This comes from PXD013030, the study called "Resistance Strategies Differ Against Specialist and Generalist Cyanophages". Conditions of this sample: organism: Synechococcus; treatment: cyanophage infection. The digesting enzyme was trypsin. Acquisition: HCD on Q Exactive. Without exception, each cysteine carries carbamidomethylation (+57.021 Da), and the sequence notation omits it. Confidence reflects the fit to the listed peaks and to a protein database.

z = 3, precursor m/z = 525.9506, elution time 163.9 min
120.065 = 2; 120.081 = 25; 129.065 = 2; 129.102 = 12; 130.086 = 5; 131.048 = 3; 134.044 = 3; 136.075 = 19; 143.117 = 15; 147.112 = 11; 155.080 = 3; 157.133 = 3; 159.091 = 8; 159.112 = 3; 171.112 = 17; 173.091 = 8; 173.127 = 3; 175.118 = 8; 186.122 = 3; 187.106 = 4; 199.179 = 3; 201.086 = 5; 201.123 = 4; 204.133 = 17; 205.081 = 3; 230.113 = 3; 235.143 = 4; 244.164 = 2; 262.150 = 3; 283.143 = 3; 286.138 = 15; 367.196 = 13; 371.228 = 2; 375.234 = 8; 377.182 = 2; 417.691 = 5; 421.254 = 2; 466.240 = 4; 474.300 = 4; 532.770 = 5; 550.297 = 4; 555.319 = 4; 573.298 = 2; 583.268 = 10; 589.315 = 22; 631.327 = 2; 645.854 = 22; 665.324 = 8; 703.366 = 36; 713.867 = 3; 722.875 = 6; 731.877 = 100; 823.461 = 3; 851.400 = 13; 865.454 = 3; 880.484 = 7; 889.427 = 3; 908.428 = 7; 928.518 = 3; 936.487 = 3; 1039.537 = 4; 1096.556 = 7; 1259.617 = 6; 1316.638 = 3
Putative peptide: LGDLLRPLN[Deamidated]SEYGK (0.95)
Modified residues: deamidation on N9
Molecular formula: C70H114N18O23
Precursor mass error: -0.3 ppm
Share of listed intensity explained: 62%
Bonds covered: 10 of 13
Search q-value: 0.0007
Neutral mass: 1574.830 Da
Ion assignments: y13(2+) 731.877 | y12(2+) 703.366 | y11(2+) 645.854 | y10(2+) 589.315 | Y immonium 136.075 | b2 171.112 | y2 204.133 | a2 143.117 | b3 286.138 | y3 367.196 | y1-H2O 129.102 | y1 147.112 | y5 583.268 | y8 908.428 | y13-H2O(2+) 722.875 | y9(2+) 532.770 | y1-NH3 130.086 | y2-NH3 187.106 | y2-H2O 186.122